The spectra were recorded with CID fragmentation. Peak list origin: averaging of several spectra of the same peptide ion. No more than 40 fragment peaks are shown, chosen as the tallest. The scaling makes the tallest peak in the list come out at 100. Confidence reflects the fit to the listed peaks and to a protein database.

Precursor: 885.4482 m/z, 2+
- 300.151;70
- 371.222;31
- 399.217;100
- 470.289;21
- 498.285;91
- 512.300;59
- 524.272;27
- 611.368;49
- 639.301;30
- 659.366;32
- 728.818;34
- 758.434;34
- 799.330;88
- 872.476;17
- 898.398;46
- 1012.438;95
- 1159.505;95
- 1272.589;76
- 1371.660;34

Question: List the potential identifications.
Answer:
1. VEAVVLFNVC(+57.02)DSYVR (prob. 99%)

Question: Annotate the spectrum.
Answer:
mz,ion
300.151,b3
371.222,a4
399.217,b4
470.289,a5
498.285,b5
524.272,y4
611.368,b6
639.301,y5
758.434,b7
799.330,y6
872.476,b8
898.398,y7
1012.438,y8
1159.505,y9
1272.589,y10
1371.660,y11